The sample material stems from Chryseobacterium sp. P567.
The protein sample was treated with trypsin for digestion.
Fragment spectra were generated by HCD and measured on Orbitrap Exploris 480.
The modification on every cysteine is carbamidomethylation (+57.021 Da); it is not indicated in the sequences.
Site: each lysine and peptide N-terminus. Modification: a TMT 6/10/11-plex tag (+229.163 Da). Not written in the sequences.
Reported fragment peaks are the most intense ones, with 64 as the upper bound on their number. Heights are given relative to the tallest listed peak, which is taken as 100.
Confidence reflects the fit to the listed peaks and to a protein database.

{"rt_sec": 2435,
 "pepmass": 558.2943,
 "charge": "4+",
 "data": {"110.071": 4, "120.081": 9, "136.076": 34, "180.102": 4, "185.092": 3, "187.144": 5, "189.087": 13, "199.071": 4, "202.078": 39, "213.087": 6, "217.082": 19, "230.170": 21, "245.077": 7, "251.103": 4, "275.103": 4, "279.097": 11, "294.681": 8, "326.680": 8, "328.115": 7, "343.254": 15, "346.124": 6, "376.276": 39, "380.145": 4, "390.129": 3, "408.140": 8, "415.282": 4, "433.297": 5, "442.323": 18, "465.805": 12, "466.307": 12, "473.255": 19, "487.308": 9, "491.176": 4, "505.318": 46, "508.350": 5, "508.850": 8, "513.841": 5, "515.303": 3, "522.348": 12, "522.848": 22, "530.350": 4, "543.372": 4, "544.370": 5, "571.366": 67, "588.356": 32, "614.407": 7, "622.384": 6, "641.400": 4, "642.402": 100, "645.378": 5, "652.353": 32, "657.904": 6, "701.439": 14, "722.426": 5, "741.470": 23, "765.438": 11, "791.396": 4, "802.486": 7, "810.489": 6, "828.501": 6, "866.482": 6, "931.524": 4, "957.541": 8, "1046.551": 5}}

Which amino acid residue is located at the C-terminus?
It is lysine (K).

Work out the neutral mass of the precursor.
First m/z − 1.00728, then × 4: 2229.148 Da.

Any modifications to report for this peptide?
Yes, this peptide carries oxidation on M13.

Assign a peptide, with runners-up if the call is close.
{"LVEAVSEYDETLM(+15.99)EK": 0.99}

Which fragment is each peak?
m/z 136.076: imm. Y
m/z 189.087: int(SE-CO)
m/z 199.071: int(SE-H2O)
m/z 217.082: int(SE)
m/z 230.170: intact tag
m/z 245.077: int(DE)
m/z 251.103: int(YD-CO)
m/z 279.097: int(YD)
m/z 294.681: y3-CH4SO^2
m/z 326.680: y3^2
m/z 328.115: int(DET-H2O)
m/z 343.254: b1
m/z 346.124: int(DET)
m/z 376.276: y1
m/z 380.145: int(SEY)
m/z 390.129: int(EYD-H2O)
m/z 408.140: int(EYD)
m/z 442.323: b2
m/z 487.308: y2-H2O
m/z 505.318: y2
m/z 543.372: a3
m/z 571.366: b3
m/z 588.356: y3-CH4SO
m/z 614.407: a4
m/z 642.402: b4
m/z 652.353: y3
m/z 701.439: y4-CH4SO
m/z 741.470: b5
m/z 765.438: y4
m/z 802.486: y5-CH4SO
m/z 810.489: b6-H2O
m/z 828.501: b6
m/z 866.482: y5
m/z 931.524: y6-CH4SO
m/z 957.541: b7
m/z 1046.551: y7-CH4SO

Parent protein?
Elongation factor G (fusA, A0A1Z3W7D5, Chryseobacterium indologenes), residues 226 to 240.